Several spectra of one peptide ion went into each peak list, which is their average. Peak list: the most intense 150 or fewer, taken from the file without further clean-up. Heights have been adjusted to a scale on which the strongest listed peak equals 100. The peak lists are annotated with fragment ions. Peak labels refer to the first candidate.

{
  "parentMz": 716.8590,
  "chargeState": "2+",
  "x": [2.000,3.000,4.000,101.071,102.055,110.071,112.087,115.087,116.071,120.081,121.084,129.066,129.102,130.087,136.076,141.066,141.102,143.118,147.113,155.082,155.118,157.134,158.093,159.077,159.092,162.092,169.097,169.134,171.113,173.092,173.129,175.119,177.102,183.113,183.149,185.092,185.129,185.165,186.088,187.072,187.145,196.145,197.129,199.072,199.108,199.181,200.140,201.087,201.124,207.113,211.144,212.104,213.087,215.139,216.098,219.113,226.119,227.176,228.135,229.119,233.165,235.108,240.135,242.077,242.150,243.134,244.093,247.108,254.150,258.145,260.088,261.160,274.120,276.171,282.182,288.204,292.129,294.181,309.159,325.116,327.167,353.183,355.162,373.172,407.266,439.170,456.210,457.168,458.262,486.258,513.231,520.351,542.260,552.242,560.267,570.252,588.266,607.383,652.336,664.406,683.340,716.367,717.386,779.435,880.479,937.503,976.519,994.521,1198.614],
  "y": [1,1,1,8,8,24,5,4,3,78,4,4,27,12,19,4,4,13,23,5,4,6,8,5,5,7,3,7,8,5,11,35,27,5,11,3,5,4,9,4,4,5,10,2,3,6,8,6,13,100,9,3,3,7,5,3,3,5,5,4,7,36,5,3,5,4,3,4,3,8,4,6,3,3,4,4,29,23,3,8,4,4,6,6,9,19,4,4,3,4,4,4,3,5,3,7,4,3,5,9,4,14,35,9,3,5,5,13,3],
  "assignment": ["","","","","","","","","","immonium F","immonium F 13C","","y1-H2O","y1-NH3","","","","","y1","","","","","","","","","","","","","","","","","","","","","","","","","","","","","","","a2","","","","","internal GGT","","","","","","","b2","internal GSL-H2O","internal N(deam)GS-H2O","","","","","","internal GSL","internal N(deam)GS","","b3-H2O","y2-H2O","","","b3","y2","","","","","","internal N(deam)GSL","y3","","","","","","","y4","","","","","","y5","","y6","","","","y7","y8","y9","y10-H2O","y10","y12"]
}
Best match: SFGFGGTN(deam)GSLIFK (0.99)
PTMs: deamidation on N8
Matched intensity: 44%
Cleavages seen: 12 of 13
Protein's organism: Escherichia coli
Residues the ladder does not order: S1-F2

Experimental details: In terms of species, the sample is from Escherichia coli. The data were collected using HCD fragmentation.